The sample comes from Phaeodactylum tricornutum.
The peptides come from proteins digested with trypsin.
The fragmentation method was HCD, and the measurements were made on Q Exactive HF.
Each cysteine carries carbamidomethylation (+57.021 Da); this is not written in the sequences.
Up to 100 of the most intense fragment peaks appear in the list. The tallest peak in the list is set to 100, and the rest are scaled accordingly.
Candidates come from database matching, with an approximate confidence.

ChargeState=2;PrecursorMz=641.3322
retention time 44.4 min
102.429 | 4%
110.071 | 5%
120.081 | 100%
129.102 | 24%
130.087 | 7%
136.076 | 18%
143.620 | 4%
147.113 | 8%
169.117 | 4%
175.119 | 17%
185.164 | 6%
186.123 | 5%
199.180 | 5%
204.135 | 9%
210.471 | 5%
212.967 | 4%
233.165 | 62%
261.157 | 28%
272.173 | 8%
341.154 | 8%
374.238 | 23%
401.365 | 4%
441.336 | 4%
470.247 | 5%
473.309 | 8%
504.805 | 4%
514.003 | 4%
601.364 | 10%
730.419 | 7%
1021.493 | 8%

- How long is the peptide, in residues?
  13 amino acid residues.

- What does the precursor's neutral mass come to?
  Using (m/z − 1.00728) × 2, the mass is 1280.650 Da.

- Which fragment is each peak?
  immonium F (120.08) | y(1)-18 (129.10) | y(1)-17 (130.09) | y(1) (147.11) | y(2)-18 (186.12) | y(2) (204.14) | a(2) (233.17) | b(2) (261.16) | y(4) (374.24) | y(5) (473.31) | y(7) (601.36) | y(8) (730.42) | b(10) (1021.49)

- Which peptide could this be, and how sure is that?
  FLGSM[Oxidation]EGAVLGGK
Confidence in the match: 0.99